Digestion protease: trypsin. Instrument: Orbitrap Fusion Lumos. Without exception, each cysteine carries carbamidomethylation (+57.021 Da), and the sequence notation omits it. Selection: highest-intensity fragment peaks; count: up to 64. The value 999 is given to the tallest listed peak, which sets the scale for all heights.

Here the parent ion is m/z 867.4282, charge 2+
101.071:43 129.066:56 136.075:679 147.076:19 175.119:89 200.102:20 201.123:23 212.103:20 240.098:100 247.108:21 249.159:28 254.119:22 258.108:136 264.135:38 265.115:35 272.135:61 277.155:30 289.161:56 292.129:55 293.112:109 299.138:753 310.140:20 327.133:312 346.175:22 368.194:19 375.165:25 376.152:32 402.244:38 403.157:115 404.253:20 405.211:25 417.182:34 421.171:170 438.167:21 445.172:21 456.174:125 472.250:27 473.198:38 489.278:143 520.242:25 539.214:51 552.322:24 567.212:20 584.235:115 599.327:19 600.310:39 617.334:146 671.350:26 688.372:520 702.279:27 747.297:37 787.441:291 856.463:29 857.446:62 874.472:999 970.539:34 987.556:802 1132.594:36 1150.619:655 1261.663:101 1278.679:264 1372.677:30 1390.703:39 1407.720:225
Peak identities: Q immonium = 101.071, Y immonium = 136.075, y(1) = 175.119, internal AQ = 200.102, internal LS = 201.123, internal EQ-18 = 240.098, internal YL-28 = 249.159, internal EQ = 258.108, internal QY-28 = 264.135, y(2)-17 = 272.135, internal YL = 277.155, y(2) = 289.161, internal QY = 292.129, internal YE = 293.112, a(2) = 299.138, b(2) = 327.133, y(3) = 402.244, internal YEQ-18 = 403.157, internal QYL = 405.211, internal YEQ = 421.171, b(3)-18 = 438.167, b(3) = 456.174, y(4)-17 = 472.250, y(4) = 489.278, b(4)-17 = 567.212, b(4) = 584.235, y(5)-18 = 599.327, y(5)-17 = 600.310, y(5) = 617.334, y(6)-17 = 671.350, y(6) = 688.372, b(5) = 747.297, y(7) = 787.441, y(8)-18 = 856.463, y(8)-17 = 857.446, y(8) = 874.472, y(9) = 987.556, y(10) = 1150.619, y(11)-17 = 1261.663, y(11) = 1278.679, y(12)-17 = 1390.703, y(12) = 1407.720
Shortlist:
1) YYEQYLSVAQSLNR, almost certain
Modified residues: none; Elemental formula: C78H116N20O25; Monoisotopic mass: 1732.8420 Da; Matched intensity: 92%; Cleavages seen: 12 of 13; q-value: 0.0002